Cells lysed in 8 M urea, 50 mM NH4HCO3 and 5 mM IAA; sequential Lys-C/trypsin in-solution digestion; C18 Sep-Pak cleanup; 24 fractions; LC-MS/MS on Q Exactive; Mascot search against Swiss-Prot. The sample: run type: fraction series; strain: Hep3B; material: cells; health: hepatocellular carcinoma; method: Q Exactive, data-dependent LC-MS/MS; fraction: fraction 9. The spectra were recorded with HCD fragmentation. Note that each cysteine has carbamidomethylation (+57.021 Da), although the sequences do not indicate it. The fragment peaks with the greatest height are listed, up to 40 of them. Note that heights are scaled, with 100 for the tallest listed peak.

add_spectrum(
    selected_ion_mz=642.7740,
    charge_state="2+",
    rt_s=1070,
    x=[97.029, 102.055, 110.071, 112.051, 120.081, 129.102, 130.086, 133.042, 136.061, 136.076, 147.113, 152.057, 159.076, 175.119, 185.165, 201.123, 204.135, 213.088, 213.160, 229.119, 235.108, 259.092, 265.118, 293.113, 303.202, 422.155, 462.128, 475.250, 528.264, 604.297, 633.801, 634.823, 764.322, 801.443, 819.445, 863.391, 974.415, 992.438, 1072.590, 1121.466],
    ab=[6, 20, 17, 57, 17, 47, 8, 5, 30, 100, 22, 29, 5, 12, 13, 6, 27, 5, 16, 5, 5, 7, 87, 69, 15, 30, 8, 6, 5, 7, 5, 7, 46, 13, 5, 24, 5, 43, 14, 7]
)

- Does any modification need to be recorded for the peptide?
  Modifications to report: none.

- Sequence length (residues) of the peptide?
  Residue count: 11.

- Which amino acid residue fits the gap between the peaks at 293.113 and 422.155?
  Observed difference: 129.042. Matching residue: glutamate (E). Residue mass: 129.043.

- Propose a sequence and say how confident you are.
  YEEVCEGDVGK
Estimated probability: 99%

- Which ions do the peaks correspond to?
  - 102.055: Imm-E
- 129.102: y1-H2O+
- 130.086: y1-NH3+
- 133.042: Imm-C(cam)
- 136.076: Imm-Y
- 147.113: y1+
- 201.123: internal EV-CO
- 204.135: y2+
- 229.119: internal EV
- 259.092: internal EE
- 265.118: a2+
- 293.113: b2+
- 303.202: y3+
- 422.155: b3+
- 462.128: internal CEGD
- 475.250: y5+
- 604.297: y6+
- 764.322: y7+
- 863.391: y8+
- 974.415: y9-H2O+
- 992.438: y9+
- 1121.466: y10+

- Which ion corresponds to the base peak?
  m/z 136.076 is assigned as Imm-Y, that is, the immonium ion of tyrosine.

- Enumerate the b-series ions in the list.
  b2 and b3.